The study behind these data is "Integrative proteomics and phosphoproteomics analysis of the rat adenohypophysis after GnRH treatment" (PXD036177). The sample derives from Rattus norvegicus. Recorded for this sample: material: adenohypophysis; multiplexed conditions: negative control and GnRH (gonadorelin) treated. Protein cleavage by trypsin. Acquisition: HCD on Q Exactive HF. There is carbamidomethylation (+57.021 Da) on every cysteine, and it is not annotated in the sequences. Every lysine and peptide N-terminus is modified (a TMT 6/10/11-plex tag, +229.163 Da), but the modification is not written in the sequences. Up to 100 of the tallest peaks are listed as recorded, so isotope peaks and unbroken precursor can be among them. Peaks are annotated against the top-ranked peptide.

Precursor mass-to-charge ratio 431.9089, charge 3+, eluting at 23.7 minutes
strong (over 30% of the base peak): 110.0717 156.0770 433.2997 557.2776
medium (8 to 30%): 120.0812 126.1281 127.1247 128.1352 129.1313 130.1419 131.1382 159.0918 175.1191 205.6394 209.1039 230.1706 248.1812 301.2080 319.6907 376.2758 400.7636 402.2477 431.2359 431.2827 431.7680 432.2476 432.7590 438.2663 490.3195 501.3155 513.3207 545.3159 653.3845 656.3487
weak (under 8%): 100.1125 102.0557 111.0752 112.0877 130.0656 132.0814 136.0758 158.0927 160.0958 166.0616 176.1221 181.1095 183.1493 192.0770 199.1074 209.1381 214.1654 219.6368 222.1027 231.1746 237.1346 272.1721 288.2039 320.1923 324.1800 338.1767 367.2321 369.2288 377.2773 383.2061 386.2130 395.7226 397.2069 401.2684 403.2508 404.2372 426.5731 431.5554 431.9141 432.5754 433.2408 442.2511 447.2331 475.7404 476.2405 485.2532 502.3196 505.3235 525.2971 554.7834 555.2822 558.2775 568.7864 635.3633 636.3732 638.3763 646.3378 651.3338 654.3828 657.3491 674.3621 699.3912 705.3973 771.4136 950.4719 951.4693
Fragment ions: 175.1191 y1, 288.2039 y2, 402.2477 y3, 501.3155 y4, 638.3763 y5, 319.6907 y5^2+, 369.2288 y6^2+, 442.2511 b2, 557.2776 b3, 656.3487 b4, 397.2069 b5^2+, 158.0927 y1-NH3, 950.4719 y8-NH3, 475.7404 y8-NH3^2+, 110.0717 imm H, 112.0877 imm R-NH3, 230.1706 tag ion, 126.1281 reporter ion, 127.1247 reporter ion, 128.1352 reporter ion, 129.1313 reporter ion, 130.1419 reporter ion, 131.1382 reporter ion, 111.0752 imm H iso1, 176.1221 y1 iso1, 231.1746 tag ion iso1, 320.1923 y5^2+ iso1, 403.2508 y3 iso1, 476.2405 y8-NH3^2+ iso1, 502.3196 y4 iso1, 558.2775 b3 iso1, 657.3491 b4 iso1, 951.4693 y8-NH3 iso1
Leading candidate: PDDVHVNIR
Probability: 0.99
Could also be: none
Calculated monoisotopic mass: 1292.7040 Da
Precursor neutral mass: 1292.705 Da
Order not shown by the fragments: P1-D2